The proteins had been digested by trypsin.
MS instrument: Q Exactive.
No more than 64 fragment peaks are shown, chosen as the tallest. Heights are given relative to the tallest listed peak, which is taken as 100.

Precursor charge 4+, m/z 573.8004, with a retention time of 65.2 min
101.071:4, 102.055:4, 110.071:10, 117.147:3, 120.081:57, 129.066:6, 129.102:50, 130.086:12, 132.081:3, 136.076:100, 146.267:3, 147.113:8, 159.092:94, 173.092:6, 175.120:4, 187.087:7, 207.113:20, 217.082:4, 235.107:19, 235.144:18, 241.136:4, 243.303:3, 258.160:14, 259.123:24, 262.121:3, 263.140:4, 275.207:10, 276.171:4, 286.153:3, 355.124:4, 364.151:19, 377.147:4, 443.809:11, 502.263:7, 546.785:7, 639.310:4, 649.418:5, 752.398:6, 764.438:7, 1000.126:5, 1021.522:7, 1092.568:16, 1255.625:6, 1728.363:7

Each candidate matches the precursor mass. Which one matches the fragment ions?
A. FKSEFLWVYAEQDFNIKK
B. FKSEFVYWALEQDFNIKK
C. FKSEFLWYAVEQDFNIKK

Answer: A, FKSEFLWVYAEQDFNIKK. In terms of matched b and y ions, the counts are 10 for A, 6 for B and 7 for C.

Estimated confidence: confident, 99%
Peak annotations: [(101.071, "imm Q"), (102.055, "imm E"), (120.081, "imm F"), (129.102, "y(1)-H2O"), (130.086, "y(1)-NH3"), (136.076, "imm Y"), (147.113, "y(1)"), (159.092, "imm W"), (207.113, "internal YA-CO"), (217.082, "internal SE"), (235.107, "internal YA"), (235.144, "internal VY-CO"), (258.160, "b(2)-H2O"), (262.121, "internal FN"), (263.140, "internal VY"), (275.207, "y(2)"), (276.171, "b(2)"), (286.153, "internal WV"), (364.151, "internal SEF"), (377.147, "internal DFN"), (502.263, "y(8)-H2O^2"), (546.785, "y(9)^2"), (639.310, "b(5)"), (752.398, "b(6)"), (764.438, "y(6)"), (1021.522, "y(8)"), (1092.568, "y(9)"), (1255.625, "y(10)")]